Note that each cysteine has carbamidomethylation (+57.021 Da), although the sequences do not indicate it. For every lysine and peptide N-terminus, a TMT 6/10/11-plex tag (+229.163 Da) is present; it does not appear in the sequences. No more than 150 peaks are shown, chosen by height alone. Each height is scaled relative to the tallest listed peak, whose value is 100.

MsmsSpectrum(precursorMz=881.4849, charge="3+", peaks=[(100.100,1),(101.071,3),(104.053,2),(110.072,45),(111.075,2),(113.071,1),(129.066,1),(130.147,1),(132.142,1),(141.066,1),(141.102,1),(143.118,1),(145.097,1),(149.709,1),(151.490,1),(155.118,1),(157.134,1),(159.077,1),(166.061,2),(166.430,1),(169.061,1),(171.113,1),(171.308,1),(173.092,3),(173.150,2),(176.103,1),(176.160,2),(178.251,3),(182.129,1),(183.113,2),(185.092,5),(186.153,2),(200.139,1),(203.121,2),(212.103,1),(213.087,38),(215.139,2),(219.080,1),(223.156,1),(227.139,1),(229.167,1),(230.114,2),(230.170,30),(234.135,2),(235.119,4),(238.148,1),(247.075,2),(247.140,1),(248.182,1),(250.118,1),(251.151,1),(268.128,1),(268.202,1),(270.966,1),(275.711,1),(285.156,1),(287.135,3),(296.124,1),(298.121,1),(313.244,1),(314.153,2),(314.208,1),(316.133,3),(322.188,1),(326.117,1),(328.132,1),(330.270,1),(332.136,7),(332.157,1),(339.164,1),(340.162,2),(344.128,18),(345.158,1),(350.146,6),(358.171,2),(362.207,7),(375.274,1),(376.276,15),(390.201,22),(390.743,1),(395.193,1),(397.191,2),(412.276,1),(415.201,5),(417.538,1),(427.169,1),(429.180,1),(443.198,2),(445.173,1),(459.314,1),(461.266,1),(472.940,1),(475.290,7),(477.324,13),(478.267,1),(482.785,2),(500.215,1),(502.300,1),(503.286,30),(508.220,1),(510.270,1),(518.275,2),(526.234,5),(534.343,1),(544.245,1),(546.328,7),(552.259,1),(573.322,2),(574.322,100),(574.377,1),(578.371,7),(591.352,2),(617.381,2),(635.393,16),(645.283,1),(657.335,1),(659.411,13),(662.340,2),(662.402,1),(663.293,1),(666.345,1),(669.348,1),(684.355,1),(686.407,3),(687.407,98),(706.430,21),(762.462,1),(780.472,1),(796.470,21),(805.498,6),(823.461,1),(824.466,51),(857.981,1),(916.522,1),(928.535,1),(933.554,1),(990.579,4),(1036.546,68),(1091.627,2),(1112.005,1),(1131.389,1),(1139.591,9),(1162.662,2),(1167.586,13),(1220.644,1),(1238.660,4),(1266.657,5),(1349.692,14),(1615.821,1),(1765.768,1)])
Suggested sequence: CLAIHPDMVTIATGQVAGTTK, near certain
Modified residues: only the fixed ones
Chemical formula: C109[13C]8H198N28[15N]2O34S2
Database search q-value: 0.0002
Protein match: Echinoderm microtubule-associated protein-like 2 (EML2, O95834)
Neutral mass: 2641.433 Da
Residues the ladder does not order: none
Annotation: immonium Q at 101.071 | immonium M at 104.053 | immonium H at 110.072 | immonium H isotope at 111.075 | int AG at 129.066 | reporter ion at 130.147 | int TG-18 at 141.066 | int VA-28 at 143.118 | int AT-28 at 145.097 | int TG at 159.077 | int VA at 171.113 | int AT at 173.092 | int PD-28 at 185.092 | int ATG-18 at 212.103 | int PD at 213.087 | int TI at 215.139 | int DM-28 at 219.080 | int IH-28 at 223.156 | int ATG at 230.114 | intact tag at 230.170 | int HP at 235.119 | int DM at 247.075 | int IH at 251.151 | int GQV at 285.156 | int TGQ at 287.135 | int VTI at 314.208 | int AIH at 322.188 | int PDM at 344.128 | int HPD at 350.146 | int ATGQ at 358.171 | a1 at 362.207 | y1 at 376.276 | b1 at 390.201 | int PDMV at 443.198 | y2-18 at 459.314 | b6(2+) at 461.266 | a2 at 475.290 | y2 at 477.324 | b2 at 503.286 | int PDMVT at 544.245 | a3 at 546.328 | y10-17(2+) at 573.322 | b3 at 574.322 | y3 at 578.371 | y4-18 at 617.381 | y4 at 635.393 | a4 at 659.411 | b10(2+) at 684.355 | b4 at 687.407 | y5 at 706.430 | a5 at 796.470 | y6 at 805.498 | b5 at 824.466 | y7-17 at 916.522 | y7 at 933.554 | y8 at 990.579 | b7 at 1036.546 | y9 at 1091.627 | a8 at 1139.591 | y10 at 1162.662 | b8 at 1167.586 | a9 at 1238.660 | b9 at 1266.657 | b10-18 at 1349.692

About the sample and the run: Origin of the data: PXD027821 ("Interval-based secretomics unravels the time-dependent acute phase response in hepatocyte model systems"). The sample was sourced from Homo sapiens. Sample conditions: material: secretome (cell culture supernatant). Digestion enzyme: trypsin. The peptides were measured on Q Exactive.